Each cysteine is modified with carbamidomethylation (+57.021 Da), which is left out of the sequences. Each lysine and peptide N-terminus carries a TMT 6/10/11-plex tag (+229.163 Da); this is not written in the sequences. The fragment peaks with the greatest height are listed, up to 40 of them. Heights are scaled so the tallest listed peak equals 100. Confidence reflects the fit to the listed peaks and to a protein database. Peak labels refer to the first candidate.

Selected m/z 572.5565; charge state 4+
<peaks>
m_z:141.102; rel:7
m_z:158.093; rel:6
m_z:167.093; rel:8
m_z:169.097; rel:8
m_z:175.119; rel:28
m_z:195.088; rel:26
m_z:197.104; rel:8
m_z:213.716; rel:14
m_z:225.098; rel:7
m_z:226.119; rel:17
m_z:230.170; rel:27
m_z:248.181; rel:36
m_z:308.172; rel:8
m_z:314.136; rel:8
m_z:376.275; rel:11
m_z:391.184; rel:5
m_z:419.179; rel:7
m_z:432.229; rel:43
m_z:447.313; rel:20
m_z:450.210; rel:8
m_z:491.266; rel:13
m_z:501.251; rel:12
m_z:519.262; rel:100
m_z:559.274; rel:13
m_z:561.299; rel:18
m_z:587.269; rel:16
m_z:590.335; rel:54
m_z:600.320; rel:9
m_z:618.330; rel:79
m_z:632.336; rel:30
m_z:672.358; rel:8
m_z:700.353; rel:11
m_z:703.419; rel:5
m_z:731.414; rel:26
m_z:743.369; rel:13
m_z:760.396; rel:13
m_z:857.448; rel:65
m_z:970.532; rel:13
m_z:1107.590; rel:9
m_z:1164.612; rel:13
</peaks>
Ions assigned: 175.119 [y1 +R], 561.299 [y5], 632.336 [y6 +A], 760.396 [y7 +Q], 857.448 [y8 +P], 970.532 [y9 +L], 1107.590 [y10 +H], 1164.612 [y11 +G], 432.229 [b2 +SD], 519.262 [b3 +S], 618.330 [b4 +V], 731.414 [b5 +L], 158.093 [y1-NH3], 743.369 [y7-NH3], 501.251 [b3-H2O], 600.320 [b4-H2O], 491.266 [a3], 590.335 [a4], 703.419 [a5], 141.102 [int PA-CO], 167.093 [int HG-CO], 169.097 [int PA], 195.088 [int HG], 197.104 [int SH-CO], 225.098 [int SH], 226.119 [int PQ], 308.172 [int GHL], 419.179 [int SHGH], 450.210 [int PASHG], 587.269 [int PASHGH], 230.170 [tag ion]
Call: SDSVLPASHGHLPQAGSLER (99%)
Mass error: +2.2 ppm; Matched intensity: 85%; Taxon: Mus musculus; Measured neutral mass: 2286.197 Da; Order taken from the database: S1-D2, P6-H9, G16-E19

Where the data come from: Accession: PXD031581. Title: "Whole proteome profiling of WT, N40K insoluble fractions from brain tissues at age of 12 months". This sample is of Mus musculus origin. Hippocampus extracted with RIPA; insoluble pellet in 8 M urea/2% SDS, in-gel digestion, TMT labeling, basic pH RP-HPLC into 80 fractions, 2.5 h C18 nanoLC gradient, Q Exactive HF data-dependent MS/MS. The sample: run type: fraction series; material: hippocampus; time: 12 months of age; extract: RIPA-insoluble fraction (8 M urea, 2% SDS); tmt mix: wild type and N40K transgenic; fraction: 35. Proteins were cut into peptides with trypsin. Instrument: Q Exactive HF, HCD.